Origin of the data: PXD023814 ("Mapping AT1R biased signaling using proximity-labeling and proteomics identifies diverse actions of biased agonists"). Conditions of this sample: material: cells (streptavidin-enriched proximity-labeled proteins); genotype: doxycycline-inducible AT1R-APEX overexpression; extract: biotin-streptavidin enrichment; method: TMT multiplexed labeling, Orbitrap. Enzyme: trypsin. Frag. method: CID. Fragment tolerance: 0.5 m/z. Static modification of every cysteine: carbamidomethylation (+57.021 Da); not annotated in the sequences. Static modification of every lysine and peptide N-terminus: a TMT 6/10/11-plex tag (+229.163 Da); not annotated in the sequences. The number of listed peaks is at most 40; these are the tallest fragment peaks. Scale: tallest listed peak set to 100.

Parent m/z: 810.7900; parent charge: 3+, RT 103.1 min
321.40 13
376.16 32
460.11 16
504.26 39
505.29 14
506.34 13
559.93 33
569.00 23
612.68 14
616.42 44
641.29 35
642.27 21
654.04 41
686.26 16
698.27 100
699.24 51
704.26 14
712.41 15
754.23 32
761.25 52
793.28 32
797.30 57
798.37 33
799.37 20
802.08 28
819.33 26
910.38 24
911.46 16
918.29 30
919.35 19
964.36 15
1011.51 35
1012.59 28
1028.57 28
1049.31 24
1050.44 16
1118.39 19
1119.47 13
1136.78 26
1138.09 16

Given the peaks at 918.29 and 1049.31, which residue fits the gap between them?
For a gap of 131.02, the match is methionine (M), with residue mass 131.04.

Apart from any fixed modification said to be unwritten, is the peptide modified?
No.

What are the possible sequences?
{"MTIEDVMSLGITLVGHQK": "99%"}

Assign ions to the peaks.
y3^2+ = 321.40 | y1 = 376.16 | y2 = 504.26 | y2 M+1 = 505.29 | b9-H2O^2+ = 616.42 | y3 = 641.29 | b10^2+ = 654.04 | b4-H2O = 686.26 | y4 = 698.27 | y4 M+1 = 699.24 | b4 = 704.26 | b12^2+ = 761.25 | y5 = 797.30 | y5 M+1 = 798.37 | b5 = 819.33 | y6 = 910.38 | y6 M+1 = 911.46 | b6 = 918.29 | b6 M+1 = 919.35 | b16^2+ = 964.36 | y7 = 1011.51 | y7 M+1 = 1012.59 | b7 = 1049.31 | b7 M+1 = 1050.44 | b8-H2O = 1118.39 | b8-H2O M+1 = 1119.47

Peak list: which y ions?
y1, y2, y3, y4, y5, y6 and y7.

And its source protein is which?
Ephrin type-A receptor 7 (EPHA7, Q15375), residues 958 to 975.